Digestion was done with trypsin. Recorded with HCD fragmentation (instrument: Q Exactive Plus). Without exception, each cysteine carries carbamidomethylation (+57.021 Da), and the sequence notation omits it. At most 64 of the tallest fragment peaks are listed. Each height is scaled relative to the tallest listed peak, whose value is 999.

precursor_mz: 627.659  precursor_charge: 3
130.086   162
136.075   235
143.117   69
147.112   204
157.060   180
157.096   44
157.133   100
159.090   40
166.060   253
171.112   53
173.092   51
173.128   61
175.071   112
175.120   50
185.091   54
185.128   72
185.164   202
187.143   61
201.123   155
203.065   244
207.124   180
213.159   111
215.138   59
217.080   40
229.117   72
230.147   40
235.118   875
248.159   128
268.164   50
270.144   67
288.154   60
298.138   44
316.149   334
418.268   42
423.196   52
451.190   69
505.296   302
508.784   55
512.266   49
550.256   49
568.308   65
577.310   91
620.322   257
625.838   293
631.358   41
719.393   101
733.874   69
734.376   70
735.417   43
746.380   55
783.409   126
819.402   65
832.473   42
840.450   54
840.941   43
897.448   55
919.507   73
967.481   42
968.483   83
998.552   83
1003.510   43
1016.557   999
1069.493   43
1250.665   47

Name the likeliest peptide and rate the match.
SDIVTDPHPSIVDSGLTK
Assignment confidence: firm

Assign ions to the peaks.
1016.557 (y10); 235.118 (internal PH); 316.149 (b3); 505.296 (y5); 625.838 (y12++); 620.322 (y6); 203.065 (b2); 147.112 (y1); 185.164 (internal IV-CO); 207.124 (internal PH-CO); 130.086 (y1-NH3); 201.123 (y4-NH3++); 248.159 (y2); 783.409 (y15++); 175.071 (a2); 213.159 (internal IV); 719.393 (y7); 577.310 (y11++); 998.552 (y10-H2O); 919.507 (y9); 229.117 (internal DI); 734.376 (y14++ iso1); 451.190 (internal TDPH); 733.874 (y14++); 143.117 (internal GL-CO); 568.308 (y11-H2O++); 187.143 (internal LT-CO); 288.154 (a3); 215.138 (internal LT); 508.784 (y10++); 185.091 (internal PS); 171.112 (internal GL); 512.266 (internal PSIVD); 1250.665 (y12); 298.138 (b3-H2O); 157.096 (internal PS-CO); 832.473 (y8); 418.268 (y4); 631.358 (internal PHPSIV); 230.147 (y2-H2O); 217.080 (internal TD)

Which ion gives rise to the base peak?
At m/z 1016.557: y10, corresponding to the last 10 residues (PSIVDSGLTK), charge 1+.

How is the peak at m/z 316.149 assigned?
m/z 316.149 = b3; the first 3 residues (SDI), charge 1+.